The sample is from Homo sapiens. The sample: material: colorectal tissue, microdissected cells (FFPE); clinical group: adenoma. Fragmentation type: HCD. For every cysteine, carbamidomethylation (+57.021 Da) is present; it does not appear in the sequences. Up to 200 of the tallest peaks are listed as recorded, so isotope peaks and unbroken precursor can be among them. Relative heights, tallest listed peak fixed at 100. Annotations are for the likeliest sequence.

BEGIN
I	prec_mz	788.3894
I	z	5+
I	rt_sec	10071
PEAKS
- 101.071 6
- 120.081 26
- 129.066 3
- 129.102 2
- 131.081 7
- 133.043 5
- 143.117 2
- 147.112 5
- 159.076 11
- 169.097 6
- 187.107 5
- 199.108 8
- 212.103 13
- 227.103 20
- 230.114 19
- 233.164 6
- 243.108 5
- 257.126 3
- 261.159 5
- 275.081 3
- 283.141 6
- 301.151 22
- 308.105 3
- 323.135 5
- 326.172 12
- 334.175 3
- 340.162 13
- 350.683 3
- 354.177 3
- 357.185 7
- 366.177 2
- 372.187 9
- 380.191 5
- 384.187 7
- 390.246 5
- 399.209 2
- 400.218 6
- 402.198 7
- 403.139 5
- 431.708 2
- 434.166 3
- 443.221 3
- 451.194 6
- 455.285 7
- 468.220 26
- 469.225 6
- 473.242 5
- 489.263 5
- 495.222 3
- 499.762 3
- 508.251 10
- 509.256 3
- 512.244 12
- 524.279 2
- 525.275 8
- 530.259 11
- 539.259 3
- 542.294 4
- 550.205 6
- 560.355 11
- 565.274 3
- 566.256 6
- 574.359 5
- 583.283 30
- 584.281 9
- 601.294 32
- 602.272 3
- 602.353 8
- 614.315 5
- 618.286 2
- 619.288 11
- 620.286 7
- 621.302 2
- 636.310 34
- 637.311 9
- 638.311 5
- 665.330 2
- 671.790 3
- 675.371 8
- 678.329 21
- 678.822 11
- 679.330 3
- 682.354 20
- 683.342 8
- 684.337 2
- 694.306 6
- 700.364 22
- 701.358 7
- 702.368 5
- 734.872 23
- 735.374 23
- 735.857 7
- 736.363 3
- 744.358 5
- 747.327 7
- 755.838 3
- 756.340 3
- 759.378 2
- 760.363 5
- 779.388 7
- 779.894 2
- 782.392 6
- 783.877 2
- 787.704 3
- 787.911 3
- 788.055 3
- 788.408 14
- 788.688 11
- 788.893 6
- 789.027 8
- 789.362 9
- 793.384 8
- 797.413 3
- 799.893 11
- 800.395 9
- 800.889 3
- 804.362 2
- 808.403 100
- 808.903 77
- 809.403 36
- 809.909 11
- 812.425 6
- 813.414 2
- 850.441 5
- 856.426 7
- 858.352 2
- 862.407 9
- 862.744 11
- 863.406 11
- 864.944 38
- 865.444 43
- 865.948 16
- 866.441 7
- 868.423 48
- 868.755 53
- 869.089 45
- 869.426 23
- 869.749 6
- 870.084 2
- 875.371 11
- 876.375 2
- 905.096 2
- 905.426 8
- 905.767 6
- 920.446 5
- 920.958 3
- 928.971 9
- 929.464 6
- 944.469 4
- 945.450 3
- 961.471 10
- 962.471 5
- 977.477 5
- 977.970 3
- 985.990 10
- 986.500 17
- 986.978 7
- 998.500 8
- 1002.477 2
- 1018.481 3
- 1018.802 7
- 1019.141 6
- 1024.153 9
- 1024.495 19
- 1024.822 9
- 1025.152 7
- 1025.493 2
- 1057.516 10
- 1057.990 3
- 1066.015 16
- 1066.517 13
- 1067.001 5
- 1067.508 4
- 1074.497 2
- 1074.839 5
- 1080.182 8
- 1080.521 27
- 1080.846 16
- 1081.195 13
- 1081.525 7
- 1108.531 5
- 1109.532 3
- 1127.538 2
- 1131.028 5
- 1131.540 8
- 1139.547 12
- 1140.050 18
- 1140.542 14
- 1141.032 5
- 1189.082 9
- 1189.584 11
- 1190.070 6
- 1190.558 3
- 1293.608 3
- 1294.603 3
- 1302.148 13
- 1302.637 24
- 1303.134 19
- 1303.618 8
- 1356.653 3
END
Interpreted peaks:
- y1 +K, 147.112
- y3 +SR, 390.246
- y5 +AV, 560.355
- y6 +D, 675.371
- y7 +H, 812.425
- y8 +W, 998.500
- y8(2+), 499.762
- y9 +E, 1127.538
- y10(2+) +N, 621.302
- y11(2+) +N, 678.329
- y12(2+) +I, 734.872
- y13(2+) +F, 808.403
- y14(2+) +I, 864.944
- y15(2+) +Q, 928.971
- y16(2+) +N, 985.990
- y17(2+) +C, 1066.015
- y18(2+) +F, 1139.547
- y19(2+) +V, 1189.082
- y21(2+) +PE, 1302.148
- y21(3+), 868.423
- y25(3+), 1024.153
- y27(3+) +PA, 1080.182
- b2 +SA, 159.076
- b3 +A, 230.114
- b4 +A, 301.151
- b5 +T, 402.198
- b6 +Q, 530.259
- b7 +A, 601.294
- b8 +V, 700.364
- b9 +P, 797.413
- y1-18, 129.102
- y13-17(2+), 799.893
- y14-17(2+), 856.426
- y15-17(2+), 920.446
- y16-17(2+), 977.477
- y17-17(2+), 1057.516
- y18-17(2+), 1131.028
- y21-17(2+), 1293.608
- b3-18, 212.103
- b4-18, 283.141
- b5-18, 384.187
- b6-18, 512.244
- b7-18, 583.283
- b8-18, 682.354
- b8-17, 683.342
- b10-18, 850.441
- a2, 131.081
- int. PA, 169.097
- int. VS, 187.107
- int. PE-28, 199.108
- int. PE, 227.103
- int. IF-28, 233.164
- int. NQ, 243.108
- int. QQ, 257.126
- int. IF, 261.159
- int. CN, 275.081
- int. FC, 308.105
- int. PEV, 326.172
- int. PNQ, 340.162
- int. QQP, 354.177
- int. AATQ, 372.187
- int. PAPN, 380.191
- int. TQAV, 400.218
- int. CNQ, 403.139
- int. PNQQ, 468.220
- int. PEVF, 473.242
- int. PAPNQ, 508.251
- int. FCNQ, 550.205
- int. PNQQP, 565.274
- int. PAPNQQ, 636.310
- immonium Q, 101.071
- immonium F, 120.081
- immonium C(cam), 133.043
- int. PNQQ iso1, 469.225
- int. PAPNQ iso1, 509.256
- b7-18 iso1, 584.281
- int. PAPNQQ iso1, 637.311
- int. PAPNQQ iso2, 638.311
- y12(2+) iso1, 735.374
- y13-17(2+) iso1, 800.395
- y13(2+) iso1, 808.903
- y13(2+) iso2, 809.403
- y13(2+) iso3, 809.909
- y14(2+) iso1, 865.444
- y14(2+) iso2, 865.948
- y21(3+) iso1, 868.755
- y21(3+) iso2, 869.089
- y21(3+) iso3, 869.426
- y25(3+) iso1, 1024.495
- y25(3+) iso2, 1024.822
- y25(3+) iso3, 1025.152
- y17(2+) iso1, 1066.517
- y27(3+) iso1, 1080.521
- y27(3+) iso2, 1080.846
- y18-17(2+) iso1, 1131.540
- y18(2+) iso1, 1140.050
- y18(2+) iso2, 1140.542
- y19(2+) iso1, 1189.584
Interpretation: SAAATQAVPAPNQQPEVFCNQIFINNEWHDAVSRK (0.99)
Formula: C172H261N51O54S | Monoisotopic mass: 3936.8966 Da | Mass error: +3.6 ppm | Explained intensity: 72% | Backbone bonds with an ion: 27 of 34 | Protein's organism: Homo sapiens | Observed mass: 3936.911 Da | Order not fixed by the main ion series: S1-A2, P11-Q14, P15-E16, A31-V32, S33-R34